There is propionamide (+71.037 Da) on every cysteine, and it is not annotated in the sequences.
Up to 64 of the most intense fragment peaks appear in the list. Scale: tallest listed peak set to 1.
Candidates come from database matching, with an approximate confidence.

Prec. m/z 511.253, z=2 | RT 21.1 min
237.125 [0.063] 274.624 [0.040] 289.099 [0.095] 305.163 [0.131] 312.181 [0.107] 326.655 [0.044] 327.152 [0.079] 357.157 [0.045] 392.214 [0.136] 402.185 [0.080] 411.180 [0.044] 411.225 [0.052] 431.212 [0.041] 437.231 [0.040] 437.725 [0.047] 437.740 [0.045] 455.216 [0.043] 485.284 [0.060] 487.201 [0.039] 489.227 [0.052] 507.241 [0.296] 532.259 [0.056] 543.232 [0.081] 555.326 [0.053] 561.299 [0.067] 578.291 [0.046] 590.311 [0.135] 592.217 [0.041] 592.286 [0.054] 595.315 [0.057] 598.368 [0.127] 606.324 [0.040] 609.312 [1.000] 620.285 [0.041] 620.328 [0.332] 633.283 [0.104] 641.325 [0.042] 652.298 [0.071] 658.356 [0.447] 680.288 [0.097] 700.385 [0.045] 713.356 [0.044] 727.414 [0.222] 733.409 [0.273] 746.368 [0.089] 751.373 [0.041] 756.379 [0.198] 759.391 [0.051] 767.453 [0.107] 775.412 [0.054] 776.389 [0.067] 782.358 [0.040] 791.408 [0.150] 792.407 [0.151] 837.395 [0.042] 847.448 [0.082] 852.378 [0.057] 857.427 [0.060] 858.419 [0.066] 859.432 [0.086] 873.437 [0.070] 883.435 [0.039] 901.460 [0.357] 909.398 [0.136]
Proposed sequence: CNLIDSGTK
Match confidence: 0.99
Elemental formula: C41H72N12O16S | Explained intensity: 19% | Bond coverage: 5 of 8 | Protein match: Methylmalonate-semialdehyde/malonate-semialdehyde dehydrogenase [acylating], mitochondrial (ALDH6A1, Q02252) | Order not shown by the fragments: S6-K9
Peak labels:
289.10 → b2+
392.21 → y4+
402.19 → b3+
489.23 → y5-H2O+
507.24 → y5+
620.33 → y6+
733.41 → y7+
847.45 → y8+

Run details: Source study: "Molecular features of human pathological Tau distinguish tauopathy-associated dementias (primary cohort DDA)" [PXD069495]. In terms of species, the sample is from Homo sapiens. The sample: material: cerebral cortex; clinical group: chronic traumatic encephalopathy; extract: sarkosyl-insoluble fraction. Enzyme used for proteolysis: trypsin. The peptides were measured on timsTOF Pro.